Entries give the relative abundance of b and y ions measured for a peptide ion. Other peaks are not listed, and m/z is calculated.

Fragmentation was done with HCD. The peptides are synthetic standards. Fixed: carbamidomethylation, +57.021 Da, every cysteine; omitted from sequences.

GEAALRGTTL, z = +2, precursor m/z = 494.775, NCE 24
132.102|21 y1
187.071|71 b2
233.150|32 y2
258.108|37 b3
329.146|17 b4
334.197|1 y3
366.224|3 y7^2
378.704|2 b8^2
391.219|3 y4
401.743|31 y8^2
429.227|10 b9^2
442.230|5 b5
466.264|3 y9^2
547.320|28 y5
598.331|17 b6
655.352|3 b7
660.404|53 y6
731.441|57 y7
756.400|35 b8
802.478|100 y8
857.448|31 b9

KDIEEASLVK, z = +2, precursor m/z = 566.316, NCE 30
147.113|55 y1
244.129|21 b2
246.181|25 y2
357.213|12 b3
359.265|4 y3
446.297|11 y4
486.256|8 b4
517.334|12 y5
646.377|21 y6
686.336|5 b6
773.368|20 b7
775.420|44 y7
886.452|39 b8
888.504|56 y8
985.520|24 b9
1003.531|100 y9

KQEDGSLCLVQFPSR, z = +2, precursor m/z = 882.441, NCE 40
175.119|100 y1
257.161|20 b2
262.151|9 y2
359.204|56 y3
501.230|18 b4
506.272|38 y4
634.331|35 y5
733.399|32 y6
846.483|21 y7
1006.514|41 y8
1119.598|17 y9
1206.630|15 y10
1263.651|69 y11
1378.678|25 y12
1507.721|10 y13

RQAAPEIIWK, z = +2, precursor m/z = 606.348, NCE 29
147.113|23 y1
262.651|1 b5^2
285.167|1 b2
327.172|2 b6^2
333.192|71 y2
356.204|1 b3
383.714|9 b7^2
427.241|6 b4
440.256|4 b8^2
446.276|11 y3
524.294|1 b5
533.296|7 b9^2
559.360|7 y4
653.337|38 b6
766.421|58 b7
785.456|3 y6
856.493|1 y7
879.505|100 b8
927.530|1 y8
1055.588|2 y9
1065.584|21 b9

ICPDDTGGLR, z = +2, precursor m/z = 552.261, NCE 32
175.119|3 y1
274.122|20 b2
402.246|2 y4
415.704|20 y8^2
495.719|13 y9^2
503.294|12 y5
618.321|11 y6
733.348|8 y7
830.400|100 y8
990.431|2 y9

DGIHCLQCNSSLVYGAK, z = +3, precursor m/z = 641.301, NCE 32
147.113|23 y1
173.056|7 b2
218.150|9 y2
275.171|51 y3
348.660|14 b6^2
412.690|37 b7^2
423.199|28 b4
438.235|100 y4
492.705|10 b8^2
537.303|68 y5
583.229|40 b5
593.242|12 b10^2
650.387|54 y6
696.313|70 b6
737.419|92 y7
824.451|56 y8
938.494|33 y9
984.403|15 b8
1098.525|34 y10

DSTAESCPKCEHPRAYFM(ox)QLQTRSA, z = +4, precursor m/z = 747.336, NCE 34
177.087|5 y2
203.066|38 b2
304.114|10 b3
333.188|9 y3
375.151|6 b4
434.236|33 y4
468.184|3 b12^3
504.194|4 b5
562.294|100 y5
675.378|40 y6
713.679|8 y17^3
746.030|30 y18^3
792.901|32 y13^2
799.373|18 y19^3
803.437|26 y7
828.384|19 y20^3
861.431|16 y14^2
871.398|30 y21^3
895.077|36 y22^3
925.952|8 y15^2
928.760|17 y23^3
950.472|5 y8
966.430|5 b24^3
1005.967|18 y16^2
1070.015|5 y17^2
1118.541|28 y18^2
1242.073|4 y20^2

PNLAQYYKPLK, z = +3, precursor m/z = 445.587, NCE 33
147.113|39 y1
212.103|60 b2
243.176|1 y4^2
260.197|11 y2
324.708|4 y5^2
325.187|42 b3
357.250|100 y3
396.224|30 b4
406.239|6 y6^2
470.269|7 y7^2
485.345|29 y4
505.787|16 y8^2
524.283|22 b5
538.282|3 b9^2
562.329|10 y9^2
619.351|11 y10^2
648.408|29 y5
687.346|8 b6
811.471|38 y6
850.409|3 b7
939.530|14 y7
978.504|3 b8
1010.567|21 y8

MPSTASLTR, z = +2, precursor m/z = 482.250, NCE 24
175.119|1 y1
229.101|10 b2
274.164|1 y5^2
276.167|2 y2
316.133|5 b3
324.687|1 y6^2
368.203|2 y7^2
389.251|2 y3
416.730|100 y8^2
417.180|2 b4
476.283|10 y4
488.217|2 b5
547.320|15 y5
648.367|15 y6
735.400|42 y7
832.452|47 y8